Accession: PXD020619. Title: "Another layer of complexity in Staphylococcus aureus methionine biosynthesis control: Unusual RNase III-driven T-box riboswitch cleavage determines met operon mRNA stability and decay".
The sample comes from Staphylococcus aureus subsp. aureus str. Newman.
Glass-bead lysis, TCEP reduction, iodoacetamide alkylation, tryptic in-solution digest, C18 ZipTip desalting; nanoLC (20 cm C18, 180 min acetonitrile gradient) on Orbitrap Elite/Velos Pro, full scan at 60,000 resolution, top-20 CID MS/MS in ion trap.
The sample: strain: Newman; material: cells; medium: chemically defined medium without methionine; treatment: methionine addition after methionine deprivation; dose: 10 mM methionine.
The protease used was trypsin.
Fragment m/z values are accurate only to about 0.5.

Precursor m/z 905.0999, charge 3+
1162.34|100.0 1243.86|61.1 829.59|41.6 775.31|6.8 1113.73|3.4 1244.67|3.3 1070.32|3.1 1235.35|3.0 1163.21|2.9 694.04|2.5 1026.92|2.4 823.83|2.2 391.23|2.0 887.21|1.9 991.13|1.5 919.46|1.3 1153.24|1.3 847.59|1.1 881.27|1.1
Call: [Carbamidomethyl]-GIYPSSANYTTDLHSLGQYVQEGR, probability 40%
Measured neutral mass: 2712.278 Da
Marked peaks:
391.23,b3
694.04,y12++
775.31,y21+++
829.59,y22+++
1026.92,y18++
1070.32,y19++
1113.73,y20++
1162.34,y21++
1243.86,y22++